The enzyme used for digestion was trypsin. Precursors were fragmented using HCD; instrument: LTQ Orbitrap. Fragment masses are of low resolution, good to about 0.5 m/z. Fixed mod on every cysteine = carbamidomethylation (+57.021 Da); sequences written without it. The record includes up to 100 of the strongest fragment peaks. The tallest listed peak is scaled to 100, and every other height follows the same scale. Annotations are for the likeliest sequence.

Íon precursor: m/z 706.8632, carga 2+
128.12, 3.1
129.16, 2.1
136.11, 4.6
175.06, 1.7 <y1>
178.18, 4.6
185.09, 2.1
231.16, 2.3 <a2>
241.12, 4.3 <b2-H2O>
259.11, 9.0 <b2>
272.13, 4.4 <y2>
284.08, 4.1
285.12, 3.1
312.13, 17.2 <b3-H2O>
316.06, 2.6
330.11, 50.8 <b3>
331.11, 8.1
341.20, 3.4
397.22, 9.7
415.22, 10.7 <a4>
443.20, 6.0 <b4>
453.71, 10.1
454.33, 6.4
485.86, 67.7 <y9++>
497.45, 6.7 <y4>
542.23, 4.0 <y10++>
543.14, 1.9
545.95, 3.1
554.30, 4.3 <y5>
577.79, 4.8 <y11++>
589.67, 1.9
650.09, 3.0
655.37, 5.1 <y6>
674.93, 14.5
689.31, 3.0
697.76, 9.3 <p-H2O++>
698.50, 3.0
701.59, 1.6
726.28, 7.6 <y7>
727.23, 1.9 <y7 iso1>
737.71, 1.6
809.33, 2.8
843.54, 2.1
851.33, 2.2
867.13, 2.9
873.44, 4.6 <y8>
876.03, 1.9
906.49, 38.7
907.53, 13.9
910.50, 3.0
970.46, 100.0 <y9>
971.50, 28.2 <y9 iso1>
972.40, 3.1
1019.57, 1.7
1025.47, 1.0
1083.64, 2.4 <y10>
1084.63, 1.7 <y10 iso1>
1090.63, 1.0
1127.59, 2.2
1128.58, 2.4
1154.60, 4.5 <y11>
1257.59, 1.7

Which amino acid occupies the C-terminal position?
Arginine [R].

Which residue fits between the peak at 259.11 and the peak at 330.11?
They sit 71.00 apart, and that matches alanine (A) (residue mass 71.04).

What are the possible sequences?
EEAIPM(ox)ATGPKPR
Confidence in the match: very high

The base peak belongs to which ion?
The ion y9 accounts for m/z 970.46: the last 9 residues (PMATGPKPR), charge 1+.

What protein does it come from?
Vitellogenin 1 (vtg1, Q1LWN2), residues 749 to 761; it is shared, with other genes numbering 1.